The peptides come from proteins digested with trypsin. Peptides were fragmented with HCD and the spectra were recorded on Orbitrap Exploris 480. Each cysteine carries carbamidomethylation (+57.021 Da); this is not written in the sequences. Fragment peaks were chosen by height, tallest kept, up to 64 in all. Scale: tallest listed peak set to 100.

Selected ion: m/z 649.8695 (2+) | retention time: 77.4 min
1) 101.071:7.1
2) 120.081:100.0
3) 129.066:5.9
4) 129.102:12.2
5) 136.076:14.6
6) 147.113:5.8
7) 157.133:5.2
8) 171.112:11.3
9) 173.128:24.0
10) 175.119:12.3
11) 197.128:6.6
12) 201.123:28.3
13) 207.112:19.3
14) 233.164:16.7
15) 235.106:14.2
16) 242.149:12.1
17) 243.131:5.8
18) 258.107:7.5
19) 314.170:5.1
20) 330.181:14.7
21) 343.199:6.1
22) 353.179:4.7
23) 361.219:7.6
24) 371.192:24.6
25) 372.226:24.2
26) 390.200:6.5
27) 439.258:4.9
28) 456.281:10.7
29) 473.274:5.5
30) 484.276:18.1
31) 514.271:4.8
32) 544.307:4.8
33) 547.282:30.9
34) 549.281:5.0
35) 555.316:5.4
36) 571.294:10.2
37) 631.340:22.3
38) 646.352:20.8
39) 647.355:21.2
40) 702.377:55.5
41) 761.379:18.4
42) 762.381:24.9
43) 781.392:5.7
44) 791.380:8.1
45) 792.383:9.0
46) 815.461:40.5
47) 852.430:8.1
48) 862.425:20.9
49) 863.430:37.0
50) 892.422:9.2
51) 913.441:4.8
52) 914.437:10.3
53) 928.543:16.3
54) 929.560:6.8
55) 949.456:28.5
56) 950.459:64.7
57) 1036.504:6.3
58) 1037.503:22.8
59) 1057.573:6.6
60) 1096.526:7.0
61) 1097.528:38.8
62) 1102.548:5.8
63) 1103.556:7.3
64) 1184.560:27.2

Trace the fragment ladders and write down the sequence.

Precursor m/z 649.8695 at 2+ works out to 1297.724 Da neutral mass.

In the y series, reading runs from the C-terminus and begins at water plus a proton (19.018):
y1 147.113: +128.095 = K
y 372.226: +225.113 = perhaps P + Q (order unknown)
y 473.274: +101.048 = T
y 544.307: +71.033 = A
y 631.340: +87.033 = S
y 702.377: +71.037 = A
y 815.461: +113.084 = L/I
y 928.543: +113.082 = L/I
Between the last y ion and the whole peptide (MH+): 370.19 = a gap, left open

b ladder (N-terminus first), start = proton (1.007):
b2 171.112: +170.105 = perhaps A + V, or G + L/I (order unknown)
b3 242.149: +71.037 = A
b4 371.192: +129.043 = E
b5 484.276: +113.084 = L/I

Reading, N- to C-terminus: {170.105}AELLASAT{225.113}K (unresolved stretches are given as masses). L stands for leucine or isoleucine, which have the same mass.

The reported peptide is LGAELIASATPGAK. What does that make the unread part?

170.105: LG, 170.106 by calculation
225.113: PGA, 225.111 by calculation
Total: 1297.724 Da calculated, 1297.724 Da from the precursor.

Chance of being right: 99%
Fragment ions:
m/z 129.102: y1-H2O
m/z 147.113: y1
m/z 171.112: b2
m/z 201.123: y2-NH3
m/z 242.149: b3
m/z 258.107: internal GAE
m/z 314.170: internal AEL
m/z 343.199: a4
m/z 353.179: b4-H2O
m/z 371.192: b4
m/z 372.226: y4
m/z 456.281: a5
m/z 473.274: y5
m/z 484.276: b5
m/z 544.307: y6
m/z 631.340: y7
m/z 702.377: y8
m/z 815.461: y9
m/z 928.543: y10
Another precursor seems to contribute: LSFSTDVGESVR (2+, m/z 648.83): y1 175.119, y3 361.219, y5 547.282, y6 646.352, y7 761.379, y8 862.425, y9 949.456, y10 1096.526